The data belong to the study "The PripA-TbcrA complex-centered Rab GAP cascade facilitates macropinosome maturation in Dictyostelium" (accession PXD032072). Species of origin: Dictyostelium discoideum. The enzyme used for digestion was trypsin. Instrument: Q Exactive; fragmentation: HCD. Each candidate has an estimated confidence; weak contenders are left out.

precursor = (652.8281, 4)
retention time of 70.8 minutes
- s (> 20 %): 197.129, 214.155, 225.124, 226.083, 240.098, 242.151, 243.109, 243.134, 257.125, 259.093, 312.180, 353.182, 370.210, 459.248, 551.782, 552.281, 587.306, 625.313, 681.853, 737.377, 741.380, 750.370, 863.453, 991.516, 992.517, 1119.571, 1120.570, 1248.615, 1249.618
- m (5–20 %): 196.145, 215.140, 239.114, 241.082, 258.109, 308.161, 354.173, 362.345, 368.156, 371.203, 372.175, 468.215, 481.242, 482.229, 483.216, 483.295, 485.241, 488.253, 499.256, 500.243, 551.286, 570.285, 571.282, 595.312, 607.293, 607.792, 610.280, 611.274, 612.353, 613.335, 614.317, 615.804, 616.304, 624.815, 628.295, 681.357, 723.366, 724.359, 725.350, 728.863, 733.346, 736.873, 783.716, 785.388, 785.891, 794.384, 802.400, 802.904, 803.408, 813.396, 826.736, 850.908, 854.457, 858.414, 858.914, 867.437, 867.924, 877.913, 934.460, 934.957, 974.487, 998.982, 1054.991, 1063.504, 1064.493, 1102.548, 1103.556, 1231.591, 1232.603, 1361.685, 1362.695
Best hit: IQQIEELENQLEQQLYQFHR plus a sodium ion in place of a proton (+21.982 Da), site not determined
How sure: 90%
Source protein: PH domain-containing protein DDB_G0275795 (DDB_G0275795, Q1ZXL0) | Position in protein: 710-729 | Species: Dictyostelium discoideum
Fragment assignments:
214.155  a2
215.140  int IE-CO
225.124  b2-NH3
240.098  int EQ-H2O
241.082  int EE-H2O
242.151  b2
243.109  int NQ
243.134  int IE
257.125  int QQ
258.109  int EQ
259.093  int EE
312.180  y2
353.182  b3-NH3
370.210  b3
372.175  int IEE
459.248  y3
483.295  b4
499.256  int QQIE
551.782  y8-NH3++
552.281  int LYQF
570.285  y4-NH3
587.306  y4
595.312  b5-NH3
615.804  y9-H2O++
616.304  y9-NH3++
624.815  y9++
681.357  y10++
723.366  b6-H2O
724.359  b6-NH3
733.346  y5-NH3
736.873  y11-NH3++
741.380  b6
750.370  y5
802.400  y12++
802.904  y12++ 13C
803.408  y12++ 13C2
854.457  b7
863.453  y6
877.913  y13++
934.460  y14++
934.957  y14++ 13C
974.487  y7-NH3
991.516  y7
992.517  y7 13C
998.982  y15++
1054.991  y16-NH3++
1063.504  y16++
1102.548  y8-NH3
1103.556  y8-NH3 13C
1119.571  y8
1120.570  y8 13C
1231.591  y9-NH3
1232.603  y9-NH3 13C
1248.615  y9